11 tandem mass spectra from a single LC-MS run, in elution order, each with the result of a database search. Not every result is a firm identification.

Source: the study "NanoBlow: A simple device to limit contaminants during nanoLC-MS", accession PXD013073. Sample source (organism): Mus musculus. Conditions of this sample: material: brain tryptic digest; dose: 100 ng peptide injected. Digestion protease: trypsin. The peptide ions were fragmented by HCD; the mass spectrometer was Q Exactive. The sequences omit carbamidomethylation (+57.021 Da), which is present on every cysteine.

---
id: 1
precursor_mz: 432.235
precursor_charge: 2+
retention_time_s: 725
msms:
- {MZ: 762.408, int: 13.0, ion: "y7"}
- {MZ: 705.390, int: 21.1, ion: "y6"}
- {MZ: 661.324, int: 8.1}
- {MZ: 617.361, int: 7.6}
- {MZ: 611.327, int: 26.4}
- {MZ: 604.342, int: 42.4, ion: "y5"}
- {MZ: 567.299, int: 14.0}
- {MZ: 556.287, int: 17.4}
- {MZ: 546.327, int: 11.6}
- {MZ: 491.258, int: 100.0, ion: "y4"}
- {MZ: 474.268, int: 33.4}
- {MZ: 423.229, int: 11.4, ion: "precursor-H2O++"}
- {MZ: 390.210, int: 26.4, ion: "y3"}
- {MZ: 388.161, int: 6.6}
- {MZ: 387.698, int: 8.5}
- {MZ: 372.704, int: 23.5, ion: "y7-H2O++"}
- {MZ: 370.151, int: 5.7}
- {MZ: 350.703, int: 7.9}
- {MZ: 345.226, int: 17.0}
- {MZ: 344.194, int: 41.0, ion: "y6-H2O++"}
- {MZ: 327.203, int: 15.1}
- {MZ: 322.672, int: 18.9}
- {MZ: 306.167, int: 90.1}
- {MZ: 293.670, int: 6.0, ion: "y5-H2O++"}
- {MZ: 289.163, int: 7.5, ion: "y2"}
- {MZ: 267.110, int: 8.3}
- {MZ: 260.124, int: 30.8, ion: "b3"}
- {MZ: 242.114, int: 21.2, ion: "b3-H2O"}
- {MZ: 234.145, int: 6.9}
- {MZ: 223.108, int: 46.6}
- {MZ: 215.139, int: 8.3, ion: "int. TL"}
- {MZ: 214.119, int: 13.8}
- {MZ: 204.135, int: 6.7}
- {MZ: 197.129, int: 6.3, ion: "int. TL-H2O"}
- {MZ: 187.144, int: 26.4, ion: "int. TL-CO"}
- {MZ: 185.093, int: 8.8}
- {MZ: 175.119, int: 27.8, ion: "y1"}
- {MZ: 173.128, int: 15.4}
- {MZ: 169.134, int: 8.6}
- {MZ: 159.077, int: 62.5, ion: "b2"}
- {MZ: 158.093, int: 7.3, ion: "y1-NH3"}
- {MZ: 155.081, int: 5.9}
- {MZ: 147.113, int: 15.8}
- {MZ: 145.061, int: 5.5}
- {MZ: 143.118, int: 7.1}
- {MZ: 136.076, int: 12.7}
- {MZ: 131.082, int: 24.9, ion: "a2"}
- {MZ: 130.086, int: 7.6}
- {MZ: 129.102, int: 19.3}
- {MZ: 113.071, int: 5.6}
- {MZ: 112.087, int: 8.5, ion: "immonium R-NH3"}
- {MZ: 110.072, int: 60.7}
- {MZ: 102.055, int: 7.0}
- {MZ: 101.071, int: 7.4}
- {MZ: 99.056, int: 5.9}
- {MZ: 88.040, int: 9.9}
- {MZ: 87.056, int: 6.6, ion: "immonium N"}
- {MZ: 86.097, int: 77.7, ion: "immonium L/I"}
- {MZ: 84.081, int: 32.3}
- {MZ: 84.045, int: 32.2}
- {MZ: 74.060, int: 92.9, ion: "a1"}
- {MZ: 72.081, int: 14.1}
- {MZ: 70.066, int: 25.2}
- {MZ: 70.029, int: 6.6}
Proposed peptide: TGTLTTNR
Confidence: 95%
Modifications: none
Backbone bonds with an ion: 7 of 7
Residues the ladder does not order: none

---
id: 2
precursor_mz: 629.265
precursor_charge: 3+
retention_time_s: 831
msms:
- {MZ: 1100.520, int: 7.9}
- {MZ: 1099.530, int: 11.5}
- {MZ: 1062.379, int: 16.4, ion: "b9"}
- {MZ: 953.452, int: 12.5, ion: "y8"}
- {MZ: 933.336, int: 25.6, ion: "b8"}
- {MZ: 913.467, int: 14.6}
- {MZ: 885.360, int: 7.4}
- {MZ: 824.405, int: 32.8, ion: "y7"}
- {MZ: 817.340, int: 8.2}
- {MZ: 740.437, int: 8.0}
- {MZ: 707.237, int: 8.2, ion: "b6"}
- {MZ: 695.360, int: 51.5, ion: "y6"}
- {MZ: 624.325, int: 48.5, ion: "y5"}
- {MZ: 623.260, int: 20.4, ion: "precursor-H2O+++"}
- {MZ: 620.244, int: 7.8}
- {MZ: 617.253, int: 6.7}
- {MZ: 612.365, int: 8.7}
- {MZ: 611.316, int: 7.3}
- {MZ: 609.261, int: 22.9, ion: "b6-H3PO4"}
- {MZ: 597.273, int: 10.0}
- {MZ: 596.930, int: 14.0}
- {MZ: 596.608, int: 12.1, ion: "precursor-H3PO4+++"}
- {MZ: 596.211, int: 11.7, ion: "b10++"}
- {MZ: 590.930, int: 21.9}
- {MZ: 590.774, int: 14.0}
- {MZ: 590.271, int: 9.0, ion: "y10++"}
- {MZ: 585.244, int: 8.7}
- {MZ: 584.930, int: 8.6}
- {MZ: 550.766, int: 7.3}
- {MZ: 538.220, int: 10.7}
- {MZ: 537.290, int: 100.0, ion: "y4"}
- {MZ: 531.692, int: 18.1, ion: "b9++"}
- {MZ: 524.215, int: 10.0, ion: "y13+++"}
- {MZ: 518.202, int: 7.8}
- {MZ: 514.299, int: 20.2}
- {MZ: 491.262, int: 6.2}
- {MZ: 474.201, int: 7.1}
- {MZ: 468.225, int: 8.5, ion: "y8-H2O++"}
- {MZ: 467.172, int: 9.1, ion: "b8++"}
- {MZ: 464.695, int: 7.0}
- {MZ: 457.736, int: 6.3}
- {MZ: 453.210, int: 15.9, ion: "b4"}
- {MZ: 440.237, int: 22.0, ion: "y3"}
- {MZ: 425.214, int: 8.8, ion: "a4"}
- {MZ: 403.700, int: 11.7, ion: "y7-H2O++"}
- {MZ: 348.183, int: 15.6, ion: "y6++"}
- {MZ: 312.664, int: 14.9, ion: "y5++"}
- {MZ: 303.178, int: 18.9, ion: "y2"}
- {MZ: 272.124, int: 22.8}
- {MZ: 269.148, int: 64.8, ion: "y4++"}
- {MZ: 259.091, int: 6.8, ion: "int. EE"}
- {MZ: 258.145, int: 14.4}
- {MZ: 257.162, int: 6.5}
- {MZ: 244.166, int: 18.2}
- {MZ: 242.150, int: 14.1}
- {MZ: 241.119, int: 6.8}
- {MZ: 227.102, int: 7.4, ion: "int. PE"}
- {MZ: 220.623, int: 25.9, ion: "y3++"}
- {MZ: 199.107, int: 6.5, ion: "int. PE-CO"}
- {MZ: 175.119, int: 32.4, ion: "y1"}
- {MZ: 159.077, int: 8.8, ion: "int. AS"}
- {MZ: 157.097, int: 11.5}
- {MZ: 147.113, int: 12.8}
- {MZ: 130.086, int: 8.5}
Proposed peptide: VSEHSS(+79.97)PEEEASPHQR
Confidence: 70%
Lower-ranked matches: VSEHS(+79.97)SPEEEASPHQR (25%)
Same sequence; the site is what is uncertain.
Protein: Protein phosphatase 1 regulatory subunit 1B (Ppp1r1b, Q60829)
Location: 41-56
Organism: Mus musculus

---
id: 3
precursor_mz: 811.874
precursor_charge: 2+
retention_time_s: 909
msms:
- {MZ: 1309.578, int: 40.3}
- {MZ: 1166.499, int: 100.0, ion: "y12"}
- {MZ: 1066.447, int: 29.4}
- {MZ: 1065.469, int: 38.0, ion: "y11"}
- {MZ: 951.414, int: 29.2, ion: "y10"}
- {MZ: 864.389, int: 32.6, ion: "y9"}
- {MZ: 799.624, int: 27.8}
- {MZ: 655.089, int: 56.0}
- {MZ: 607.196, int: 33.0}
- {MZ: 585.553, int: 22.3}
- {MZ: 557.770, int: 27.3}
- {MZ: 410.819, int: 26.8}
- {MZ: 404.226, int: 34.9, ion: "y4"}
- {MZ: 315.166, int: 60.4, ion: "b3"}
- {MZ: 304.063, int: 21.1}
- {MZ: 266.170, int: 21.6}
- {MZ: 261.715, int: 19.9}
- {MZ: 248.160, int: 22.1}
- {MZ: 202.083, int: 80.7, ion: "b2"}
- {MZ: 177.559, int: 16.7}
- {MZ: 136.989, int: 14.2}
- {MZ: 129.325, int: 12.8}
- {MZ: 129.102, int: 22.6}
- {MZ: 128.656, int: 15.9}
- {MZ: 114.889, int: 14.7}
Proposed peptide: SNIAATNSGSNSN(+0.98)GATR
Confidence: 85%
Modifications: deamidation on N13
Backbone bonds with an ion: 7 of 16
Protein: XK-related protein 4 (Xkr4, Q5GH67)
Location: 219-235
Organism: Mus musculus
Residues the ladder does not order: S1-N2, G9-N13, G14-R17

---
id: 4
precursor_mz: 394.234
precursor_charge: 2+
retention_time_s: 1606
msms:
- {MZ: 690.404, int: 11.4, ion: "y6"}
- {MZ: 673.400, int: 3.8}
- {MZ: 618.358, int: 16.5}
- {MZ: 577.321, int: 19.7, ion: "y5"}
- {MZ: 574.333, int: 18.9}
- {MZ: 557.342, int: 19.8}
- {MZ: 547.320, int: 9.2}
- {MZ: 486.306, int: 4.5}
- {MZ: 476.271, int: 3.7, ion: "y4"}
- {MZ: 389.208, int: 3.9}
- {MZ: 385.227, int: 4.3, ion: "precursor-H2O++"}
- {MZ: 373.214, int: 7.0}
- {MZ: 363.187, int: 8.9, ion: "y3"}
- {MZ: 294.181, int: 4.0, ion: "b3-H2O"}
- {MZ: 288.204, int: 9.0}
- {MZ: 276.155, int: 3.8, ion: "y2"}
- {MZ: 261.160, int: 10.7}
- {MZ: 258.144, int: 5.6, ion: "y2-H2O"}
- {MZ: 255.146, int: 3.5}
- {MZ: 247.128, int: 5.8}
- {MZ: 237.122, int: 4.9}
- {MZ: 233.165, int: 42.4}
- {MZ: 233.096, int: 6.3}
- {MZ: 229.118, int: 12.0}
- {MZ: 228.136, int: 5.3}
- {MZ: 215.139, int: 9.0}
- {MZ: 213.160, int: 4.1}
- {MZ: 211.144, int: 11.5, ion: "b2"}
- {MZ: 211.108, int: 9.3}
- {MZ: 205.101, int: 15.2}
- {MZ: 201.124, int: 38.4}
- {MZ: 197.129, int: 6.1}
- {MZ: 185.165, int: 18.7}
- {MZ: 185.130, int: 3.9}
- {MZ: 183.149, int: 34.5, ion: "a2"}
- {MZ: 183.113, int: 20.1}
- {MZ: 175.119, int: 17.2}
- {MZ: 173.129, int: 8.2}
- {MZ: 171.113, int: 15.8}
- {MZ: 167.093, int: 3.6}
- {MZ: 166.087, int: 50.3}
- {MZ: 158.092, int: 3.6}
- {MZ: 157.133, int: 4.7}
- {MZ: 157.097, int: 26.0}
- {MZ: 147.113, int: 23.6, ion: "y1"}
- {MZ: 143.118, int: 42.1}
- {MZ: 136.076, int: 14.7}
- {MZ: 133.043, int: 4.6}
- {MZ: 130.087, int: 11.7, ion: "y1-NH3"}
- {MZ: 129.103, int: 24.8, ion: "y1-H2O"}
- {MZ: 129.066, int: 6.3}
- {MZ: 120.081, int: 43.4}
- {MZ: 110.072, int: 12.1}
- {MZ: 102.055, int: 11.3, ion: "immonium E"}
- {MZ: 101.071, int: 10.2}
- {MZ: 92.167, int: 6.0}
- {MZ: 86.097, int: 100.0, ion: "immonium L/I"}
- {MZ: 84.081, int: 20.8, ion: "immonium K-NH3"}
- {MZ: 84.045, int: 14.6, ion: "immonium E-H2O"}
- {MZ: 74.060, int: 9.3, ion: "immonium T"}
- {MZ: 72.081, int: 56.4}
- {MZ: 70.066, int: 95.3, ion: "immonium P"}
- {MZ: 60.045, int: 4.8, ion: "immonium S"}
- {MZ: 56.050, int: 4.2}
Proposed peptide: PLTLSEK
Confidence: 90%
Modifications: none
Backbone bonds with an ion: 6 of 6
Protein: Aconitate hydratase, mitochondrial (Aco2, Q99KI0)
Location: 62-68
Organism: Mus musculus
Residues the ladder does not order: none

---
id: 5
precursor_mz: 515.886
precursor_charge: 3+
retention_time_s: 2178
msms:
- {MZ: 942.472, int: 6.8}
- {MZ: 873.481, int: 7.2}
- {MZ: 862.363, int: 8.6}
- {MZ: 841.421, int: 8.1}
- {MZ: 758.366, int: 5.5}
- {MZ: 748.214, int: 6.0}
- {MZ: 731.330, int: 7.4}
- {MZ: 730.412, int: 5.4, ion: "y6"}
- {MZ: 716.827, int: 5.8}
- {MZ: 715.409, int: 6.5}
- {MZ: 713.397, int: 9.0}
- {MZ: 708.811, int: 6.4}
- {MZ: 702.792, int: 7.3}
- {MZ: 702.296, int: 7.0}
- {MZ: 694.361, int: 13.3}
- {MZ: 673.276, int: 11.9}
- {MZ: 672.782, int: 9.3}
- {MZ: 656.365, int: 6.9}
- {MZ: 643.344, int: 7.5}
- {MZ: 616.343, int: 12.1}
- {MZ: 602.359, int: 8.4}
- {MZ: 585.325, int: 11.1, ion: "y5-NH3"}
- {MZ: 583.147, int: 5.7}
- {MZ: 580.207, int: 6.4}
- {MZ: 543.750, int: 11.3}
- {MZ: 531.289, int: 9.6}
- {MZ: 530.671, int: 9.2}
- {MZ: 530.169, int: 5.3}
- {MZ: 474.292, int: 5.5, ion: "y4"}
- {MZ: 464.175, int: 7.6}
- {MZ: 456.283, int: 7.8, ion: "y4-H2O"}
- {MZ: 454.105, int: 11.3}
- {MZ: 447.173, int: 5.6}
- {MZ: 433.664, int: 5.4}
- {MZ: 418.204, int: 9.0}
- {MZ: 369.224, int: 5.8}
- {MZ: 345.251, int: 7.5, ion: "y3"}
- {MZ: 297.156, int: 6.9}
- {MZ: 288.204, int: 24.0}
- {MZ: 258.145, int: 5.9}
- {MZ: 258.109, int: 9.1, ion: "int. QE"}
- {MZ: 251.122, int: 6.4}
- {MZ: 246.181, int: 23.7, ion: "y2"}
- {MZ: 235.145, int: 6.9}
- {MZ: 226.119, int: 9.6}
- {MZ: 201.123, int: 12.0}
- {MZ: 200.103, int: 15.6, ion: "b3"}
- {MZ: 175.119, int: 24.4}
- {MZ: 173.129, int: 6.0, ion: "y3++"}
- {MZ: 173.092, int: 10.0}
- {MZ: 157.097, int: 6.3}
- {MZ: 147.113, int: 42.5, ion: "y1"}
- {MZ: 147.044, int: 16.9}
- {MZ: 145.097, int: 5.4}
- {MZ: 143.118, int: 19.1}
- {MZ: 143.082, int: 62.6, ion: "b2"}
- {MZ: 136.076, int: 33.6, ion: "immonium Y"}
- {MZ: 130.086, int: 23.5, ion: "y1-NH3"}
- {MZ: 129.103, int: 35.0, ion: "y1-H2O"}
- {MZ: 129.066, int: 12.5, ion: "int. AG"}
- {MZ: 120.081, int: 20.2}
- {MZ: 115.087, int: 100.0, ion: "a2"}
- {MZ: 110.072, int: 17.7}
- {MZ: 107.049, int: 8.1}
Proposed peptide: AAGAEEYAQQEVVK plus an iron(III) ion in place of three protons (+52.911 Da), site not determined
Confidence: 90%
Protein: 2',3'-cyclic-nucleotide 3'-phosphodiesterase (Cnp, P16330)
Location: 261-274
Organism: Mus musculus

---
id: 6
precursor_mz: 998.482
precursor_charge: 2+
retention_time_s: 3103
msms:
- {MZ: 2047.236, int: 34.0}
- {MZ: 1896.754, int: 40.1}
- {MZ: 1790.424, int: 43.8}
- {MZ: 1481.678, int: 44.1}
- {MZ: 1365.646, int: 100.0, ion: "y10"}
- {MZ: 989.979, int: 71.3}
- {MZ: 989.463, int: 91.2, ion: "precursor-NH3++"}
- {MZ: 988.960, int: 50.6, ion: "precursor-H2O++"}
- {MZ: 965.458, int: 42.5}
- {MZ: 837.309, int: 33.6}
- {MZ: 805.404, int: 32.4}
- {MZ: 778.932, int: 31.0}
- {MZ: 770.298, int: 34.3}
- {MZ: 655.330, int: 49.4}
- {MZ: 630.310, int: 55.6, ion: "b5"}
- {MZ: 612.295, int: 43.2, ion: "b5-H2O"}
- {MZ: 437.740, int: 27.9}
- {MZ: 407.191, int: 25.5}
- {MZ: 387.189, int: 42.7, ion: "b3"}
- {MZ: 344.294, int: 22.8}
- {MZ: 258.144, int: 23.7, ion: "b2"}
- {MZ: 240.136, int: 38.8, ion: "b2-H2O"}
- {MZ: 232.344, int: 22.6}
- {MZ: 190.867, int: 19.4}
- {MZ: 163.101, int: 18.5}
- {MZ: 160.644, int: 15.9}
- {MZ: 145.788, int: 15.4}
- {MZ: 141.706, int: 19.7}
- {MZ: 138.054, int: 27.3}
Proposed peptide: EKEKDPFYYDYQTLR selected as M+1
Confidence: 60%

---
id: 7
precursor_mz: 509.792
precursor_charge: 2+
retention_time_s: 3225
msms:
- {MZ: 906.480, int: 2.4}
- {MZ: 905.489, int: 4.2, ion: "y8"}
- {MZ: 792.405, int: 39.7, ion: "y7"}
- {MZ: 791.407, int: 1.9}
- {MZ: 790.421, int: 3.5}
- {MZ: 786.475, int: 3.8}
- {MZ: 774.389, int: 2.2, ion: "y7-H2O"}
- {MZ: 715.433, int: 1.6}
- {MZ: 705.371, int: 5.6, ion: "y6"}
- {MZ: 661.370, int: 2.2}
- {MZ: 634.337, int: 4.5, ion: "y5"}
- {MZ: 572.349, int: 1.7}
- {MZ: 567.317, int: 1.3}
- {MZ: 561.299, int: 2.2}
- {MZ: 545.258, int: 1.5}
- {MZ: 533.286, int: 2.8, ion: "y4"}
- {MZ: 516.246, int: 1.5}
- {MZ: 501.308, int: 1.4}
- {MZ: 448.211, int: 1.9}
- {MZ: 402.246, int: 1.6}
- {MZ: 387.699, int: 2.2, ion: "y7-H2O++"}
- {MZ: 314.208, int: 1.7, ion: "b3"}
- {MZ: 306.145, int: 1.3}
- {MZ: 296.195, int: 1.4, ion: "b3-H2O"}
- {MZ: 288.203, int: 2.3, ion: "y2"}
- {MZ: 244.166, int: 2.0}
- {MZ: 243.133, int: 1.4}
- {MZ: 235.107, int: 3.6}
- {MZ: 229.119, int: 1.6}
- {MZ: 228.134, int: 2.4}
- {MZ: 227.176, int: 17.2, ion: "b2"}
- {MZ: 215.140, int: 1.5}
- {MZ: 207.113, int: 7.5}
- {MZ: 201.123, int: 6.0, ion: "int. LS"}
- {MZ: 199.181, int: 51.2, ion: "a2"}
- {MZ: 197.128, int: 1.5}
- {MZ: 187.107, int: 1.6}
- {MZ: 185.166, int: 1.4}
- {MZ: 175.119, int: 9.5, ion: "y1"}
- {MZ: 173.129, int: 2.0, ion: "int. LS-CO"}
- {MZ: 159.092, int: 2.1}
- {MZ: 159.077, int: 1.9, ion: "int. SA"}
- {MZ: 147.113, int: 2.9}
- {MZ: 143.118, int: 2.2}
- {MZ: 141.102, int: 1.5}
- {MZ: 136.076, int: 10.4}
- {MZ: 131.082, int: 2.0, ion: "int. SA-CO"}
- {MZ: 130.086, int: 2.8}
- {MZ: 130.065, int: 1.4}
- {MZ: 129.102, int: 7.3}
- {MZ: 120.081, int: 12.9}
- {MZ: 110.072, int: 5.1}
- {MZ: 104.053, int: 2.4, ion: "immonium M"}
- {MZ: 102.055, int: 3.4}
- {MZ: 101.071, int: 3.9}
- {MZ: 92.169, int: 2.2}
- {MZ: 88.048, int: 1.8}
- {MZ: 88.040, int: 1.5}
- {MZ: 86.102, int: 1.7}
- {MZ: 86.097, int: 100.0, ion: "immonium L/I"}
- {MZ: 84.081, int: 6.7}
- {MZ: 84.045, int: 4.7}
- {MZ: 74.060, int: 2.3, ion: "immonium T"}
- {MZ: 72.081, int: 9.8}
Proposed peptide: LLSATNMLR
Confidence: 99%
Modifications: none
Backbone bonds with an ion: 7 of 8
Protein: Isocitrate dehydrogenase [NAD] subunit, mitochondrial (Idh3b, Q91VA7)
Location: 325-333
Organism: Mus musculus
Residues the ladder does not order: N6-M7

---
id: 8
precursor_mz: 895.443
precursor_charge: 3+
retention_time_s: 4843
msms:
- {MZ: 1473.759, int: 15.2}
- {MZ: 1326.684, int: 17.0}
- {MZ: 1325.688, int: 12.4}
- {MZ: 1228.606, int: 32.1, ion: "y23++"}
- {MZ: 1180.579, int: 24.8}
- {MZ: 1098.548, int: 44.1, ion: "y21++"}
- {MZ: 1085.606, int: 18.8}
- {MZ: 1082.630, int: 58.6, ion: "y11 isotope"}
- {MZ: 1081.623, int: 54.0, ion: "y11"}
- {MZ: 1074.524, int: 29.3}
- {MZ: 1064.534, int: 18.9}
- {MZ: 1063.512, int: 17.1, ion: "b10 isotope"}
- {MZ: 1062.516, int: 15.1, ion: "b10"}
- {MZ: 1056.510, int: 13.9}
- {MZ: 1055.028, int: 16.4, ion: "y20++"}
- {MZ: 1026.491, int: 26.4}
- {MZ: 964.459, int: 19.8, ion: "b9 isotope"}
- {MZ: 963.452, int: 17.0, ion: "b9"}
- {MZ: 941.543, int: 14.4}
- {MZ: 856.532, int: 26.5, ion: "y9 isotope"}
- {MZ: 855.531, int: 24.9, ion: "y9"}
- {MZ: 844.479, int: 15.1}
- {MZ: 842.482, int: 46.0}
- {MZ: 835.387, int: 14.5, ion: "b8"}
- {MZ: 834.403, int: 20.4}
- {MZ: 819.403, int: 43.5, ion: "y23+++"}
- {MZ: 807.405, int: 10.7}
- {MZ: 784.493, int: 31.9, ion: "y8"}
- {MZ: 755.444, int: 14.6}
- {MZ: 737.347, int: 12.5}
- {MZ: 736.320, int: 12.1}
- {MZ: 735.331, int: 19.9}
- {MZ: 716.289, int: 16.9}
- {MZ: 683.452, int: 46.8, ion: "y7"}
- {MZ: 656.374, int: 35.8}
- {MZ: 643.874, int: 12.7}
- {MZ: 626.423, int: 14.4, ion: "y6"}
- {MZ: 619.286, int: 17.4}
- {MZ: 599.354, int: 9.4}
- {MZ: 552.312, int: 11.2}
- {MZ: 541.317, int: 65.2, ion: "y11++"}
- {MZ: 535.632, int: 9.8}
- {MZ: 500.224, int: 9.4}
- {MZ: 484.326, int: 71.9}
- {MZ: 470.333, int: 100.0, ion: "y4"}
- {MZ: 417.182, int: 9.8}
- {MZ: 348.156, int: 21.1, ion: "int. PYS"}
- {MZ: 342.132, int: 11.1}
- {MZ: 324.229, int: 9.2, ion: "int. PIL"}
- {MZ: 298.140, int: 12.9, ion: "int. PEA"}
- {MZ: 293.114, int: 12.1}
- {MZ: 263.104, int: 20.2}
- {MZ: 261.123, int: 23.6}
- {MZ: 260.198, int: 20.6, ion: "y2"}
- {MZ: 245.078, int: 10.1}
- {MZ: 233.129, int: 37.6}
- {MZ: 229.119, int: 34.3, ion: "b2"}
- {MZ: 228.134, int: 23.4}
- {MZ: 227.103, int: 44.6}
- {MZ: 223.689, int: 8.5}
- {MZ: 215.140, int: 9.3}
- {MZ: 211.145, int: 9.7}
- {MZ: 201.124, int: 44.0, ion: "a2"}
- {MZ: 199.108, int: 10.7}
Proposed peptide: VEPYSSTAQVQFDEPEATGGVPILK plus a sodium ion in place of a proton (+21.982 Da), site not determined
Confidence: 90%
Protein: Neural cell adhesion molecule 1 (Ncam1, P13595)
Location: 509-533
Organism: Mus musculus

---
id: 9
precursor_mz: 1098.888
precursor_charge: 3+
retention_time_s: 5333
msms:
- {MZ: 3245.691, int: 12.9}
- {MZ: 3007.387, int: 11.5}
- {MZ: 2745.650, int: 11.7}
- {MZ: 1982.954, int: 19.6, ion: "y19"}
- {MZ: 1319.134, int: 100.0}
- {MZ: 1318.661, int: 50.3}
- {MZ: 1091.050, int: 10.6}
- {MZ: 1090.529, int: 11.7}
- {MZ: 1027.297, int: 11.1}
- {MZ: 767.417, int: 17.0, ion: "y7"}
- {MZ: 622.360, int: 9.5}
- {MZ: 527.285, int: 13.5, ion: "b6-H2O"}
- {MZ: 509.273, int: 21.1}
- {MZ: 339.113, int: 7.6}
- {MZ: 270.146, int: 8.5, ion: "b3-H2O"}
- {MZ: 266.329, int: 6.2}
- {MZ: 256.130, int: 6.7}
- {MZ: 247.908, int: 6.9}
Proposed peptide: SISVSALPASDSPVPGLSEGLSDSCIPLHTSGR selected as M+1
Confidence: 45%
Lower-ranked matches: NHGVLHTSVVLLTEM(+15.99)CERSPDMLAHFRK selected as M+1 (5%)
More than one peptide fits the precursor and some of the fragments.

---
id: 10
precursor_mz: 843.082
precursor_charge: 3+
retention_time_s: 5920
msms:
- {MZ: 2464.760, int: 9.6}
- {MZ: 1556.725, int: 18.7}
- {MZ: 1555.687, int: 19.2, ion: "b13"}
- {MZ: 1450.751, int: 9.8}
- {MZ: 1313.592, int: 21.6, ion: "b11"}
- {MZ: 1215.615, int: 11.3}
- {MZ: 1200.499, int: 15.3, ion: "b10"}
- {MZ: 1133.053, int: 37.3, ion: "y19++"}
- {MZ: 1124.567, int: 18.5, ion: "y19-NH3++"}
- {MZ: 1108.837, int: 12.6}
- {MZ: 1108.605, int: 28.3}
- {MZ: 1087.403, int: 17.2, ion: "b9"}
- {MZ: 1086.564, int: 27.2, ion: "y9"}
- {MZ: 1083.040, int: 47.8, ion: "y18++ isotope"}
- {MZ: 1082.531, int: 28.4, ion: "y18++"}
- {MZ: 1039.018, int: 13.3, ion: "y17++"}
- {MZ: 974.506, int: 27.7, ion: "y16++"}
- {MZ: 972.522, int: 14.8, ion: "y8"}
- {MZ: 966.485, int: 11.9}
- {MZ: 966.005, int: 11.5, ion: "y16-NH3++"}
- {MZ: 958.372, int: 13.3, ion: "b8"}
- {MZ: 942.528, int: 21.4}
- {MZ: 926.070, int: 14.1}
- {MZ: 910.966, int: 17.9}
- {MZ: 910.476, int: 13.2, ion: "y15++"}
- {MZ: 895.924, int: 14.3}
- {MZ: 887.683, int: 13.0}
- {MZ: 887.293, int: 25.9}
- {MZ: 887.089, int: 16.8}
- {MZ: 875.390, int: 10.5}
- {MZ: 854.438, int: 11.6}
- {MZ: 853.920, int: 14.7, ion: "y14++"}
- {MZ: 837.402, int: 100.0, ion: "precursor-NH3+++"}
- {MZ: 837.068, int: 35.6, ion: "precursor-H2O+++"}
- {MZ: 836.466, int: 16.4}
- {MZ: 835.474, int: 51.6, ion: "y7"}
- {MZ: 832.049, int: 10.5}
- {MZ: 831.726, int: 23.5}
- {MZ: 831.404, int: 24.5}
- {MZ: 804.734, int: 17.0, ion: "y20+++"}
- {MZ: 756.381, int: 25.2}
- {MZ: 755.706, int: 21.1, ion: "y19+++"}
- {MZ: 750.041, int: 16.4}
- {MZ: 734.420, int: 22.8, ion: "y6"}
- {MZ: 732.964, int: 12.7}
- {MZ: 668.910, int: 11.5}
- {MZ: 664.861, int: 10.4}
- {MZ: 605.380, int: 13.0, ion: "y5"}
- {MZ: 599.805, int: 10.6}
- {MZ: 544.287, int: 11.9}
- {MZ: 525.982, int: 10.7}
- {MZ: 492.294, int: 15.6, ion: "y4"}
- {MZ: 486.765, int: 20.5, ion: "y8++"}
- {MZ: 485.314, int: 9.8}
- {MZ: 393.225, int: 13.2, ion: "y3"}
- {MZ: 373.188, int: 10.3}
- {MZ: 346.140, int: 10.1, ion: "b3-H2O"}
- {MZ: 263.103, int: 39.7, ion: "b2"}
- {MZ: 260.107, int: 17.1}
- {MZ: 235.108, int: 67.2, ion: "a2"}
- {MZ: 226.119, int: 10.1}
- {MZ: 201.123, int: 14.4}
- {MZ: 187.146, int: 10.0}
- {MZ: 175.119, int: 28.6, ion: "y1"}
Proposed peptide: DFTSEQIDEILQNHTEIVFAR + a sodium ion in place of a proton (+21.982 Da) (site open)
Confidence: 90%
Protein: Sodium/potassium-transporting ATPase subunit alpha-3 (Atp1a3, Q6PIC6)
Location: 662-682
Organism: Mus musculus

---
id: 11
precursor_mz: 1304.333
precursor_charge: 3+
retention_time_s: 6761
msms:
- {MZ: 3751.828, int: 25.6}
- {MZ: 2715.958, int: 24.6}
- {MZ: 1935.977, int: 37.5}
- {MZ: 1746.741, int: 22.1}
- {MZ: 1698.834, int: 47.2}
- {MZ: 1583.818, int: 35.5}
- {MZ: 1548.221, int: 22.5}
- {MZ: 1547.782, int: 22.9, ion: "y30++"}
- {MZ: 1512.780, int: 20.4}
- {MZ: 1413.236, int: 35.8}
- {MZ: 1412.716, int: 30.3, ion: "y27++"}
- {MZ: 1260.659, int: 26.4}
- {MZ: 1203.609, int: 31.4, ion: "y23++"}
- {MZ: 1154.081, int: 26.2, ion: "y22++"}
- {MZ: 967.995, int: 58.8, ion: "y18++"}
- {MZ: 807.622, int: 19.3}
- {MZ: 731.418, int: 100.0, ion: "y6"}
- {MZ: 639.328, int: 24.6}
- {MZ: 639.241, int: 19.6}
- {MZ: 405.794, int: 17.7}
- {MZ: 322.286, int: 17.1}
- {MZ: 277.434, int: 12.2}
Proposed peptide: ALCGLTEAAAQAAYLVGISDPNSQAGHQGLVDPIQFAR selected as M+1
Confidence: 30%
Lower-ranked matches: ALCGLTEAAAQ(+0.98)AAYLVGISDPNSQAGHQGLVDPIQFAR (25%)
A deamidated peptide is hard to tell from a heavier isotope of the unmodified one.